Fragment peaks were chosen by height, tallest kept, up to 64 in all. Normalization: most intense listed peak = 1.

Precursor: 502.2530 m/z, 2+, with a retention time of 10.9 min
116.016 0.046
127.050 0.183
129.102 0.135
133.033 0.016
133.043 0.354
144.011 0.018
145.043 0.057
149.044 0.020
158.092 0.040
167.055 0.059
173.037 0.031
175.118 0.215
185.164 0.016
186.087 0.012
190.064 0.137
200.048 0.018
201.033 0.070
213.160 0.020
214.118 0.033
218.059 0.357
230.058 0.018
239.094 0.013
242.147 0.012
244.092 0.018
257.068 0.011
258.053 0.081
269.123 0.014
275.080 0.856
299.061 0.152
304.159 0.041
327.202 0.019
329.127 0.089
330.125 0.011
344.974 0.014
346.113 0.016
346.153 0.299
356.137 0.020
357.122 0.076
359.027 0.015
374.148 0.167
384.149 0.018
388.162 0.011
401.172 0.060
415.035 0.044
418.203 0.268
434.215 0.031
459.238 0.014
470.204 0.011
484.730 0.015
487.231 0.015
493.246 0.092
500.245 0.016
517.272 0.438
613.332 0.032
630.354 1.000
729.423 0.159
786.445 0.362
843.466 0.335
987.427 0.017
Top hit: C[+57.0215]GGVLVNER
Chance of being right: 0.99
Modifications: carbamidomethylation on C1 | Elemental formula: C40H70N14O14S | Error: -0.2 ppm | Matched intensity: 80% | Cleavages seen: 8 of 8 | Source protein: Kallikrein-7 (KLK7, P49862) | Position in protein: 55-63 | Species: Homo sapiens
Explained peaks: 630.35 is y5; 275.08 is b3; 517.27 is y4; 786.45 is y7; 218.06 is b2; 133.04 is a1; 843.47 is y8; 346.15 is a4; 418.20 is y3; 175.12 is y1; 374.15 is b4; 729.42 is y6; 190.06 is a2; 493.25 is precursor-H2O 2+; 304.16 is y2; 158.09 is y1-NH3; 214.12 is internal VN; 613.33 is y5-NH3; 356.14 is b4-H2O; 213.16 is internal VL; 327.20 is internal LVN; 200.05 is b2-H2O; 244.09 is internal NE; 185.16 is internal VL-CO; 500.25 is y4-NH3; 487.23 is b5; 459.24 is a5; 257.07 is b3-H2O

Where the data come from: The sample originates from Homo sapiens. Dissociation method: HCD.